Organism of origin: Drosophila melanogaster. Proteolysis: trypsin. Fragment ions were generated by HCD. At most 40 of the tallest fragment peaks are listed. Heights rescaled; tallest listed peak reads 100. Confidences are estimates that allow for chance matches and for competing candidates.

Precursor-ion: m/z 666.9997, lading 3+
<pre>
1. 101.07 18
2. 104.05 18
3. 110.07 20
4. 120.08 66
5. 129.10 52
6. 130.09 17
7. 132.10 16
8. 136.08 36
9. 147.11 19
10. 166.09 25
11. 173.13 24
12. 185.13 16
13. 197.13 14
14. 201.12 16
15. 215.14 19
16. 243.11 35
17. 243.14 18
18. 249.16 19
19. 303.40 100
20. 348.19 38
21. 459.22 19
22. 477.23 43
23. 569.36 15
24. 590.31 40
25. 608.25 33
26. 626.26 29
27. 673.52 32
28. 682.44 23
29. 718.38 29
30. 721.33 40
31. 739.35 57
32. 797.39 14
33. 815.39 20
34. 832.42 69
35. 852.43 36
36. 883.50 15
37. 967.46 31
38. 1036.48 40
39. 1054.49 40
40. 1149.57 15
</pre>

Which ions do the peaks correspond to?
147.11 (y1), 348.19 (y3), 477.23 (y4), 590.31 (y5), 718.38 (y6), 832.42 (y7), 243.14 (b2), 626.26 (b5), 739.35 (b6), 852.43 (b7), 967.46 (b8), 1054.49 (b9), 129.10 (y1-18), 130.09 (y1-17), 166.09 (y3-17^2+), 459.22 (y4-18), 815.39 (y7-17), 608.25 (b5-18), 721.33 (b6-18), 1036.48 (b9-18), 1149.57 (b10-18), 215.14 (a2), 173.13 (int(SI-28)), 201.12 (int(SI)), 243.11 (int(NQ)), 101.07 (imm(Q)), 104.05 (imm(M)), 110.07 (imm(H))

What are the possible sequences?
ELMHDLIDSINQIESNK [almost certain, 99%]

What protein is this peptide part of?
Enoyl-CoA delta isomerase 1, mitochondrial (CG4592, Q6NN20), residues 61 to 77; the same sequence is also encoded elsewhere (other genes: 1).

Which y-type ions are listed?
y1, y3, y4, y5, y6 and y7.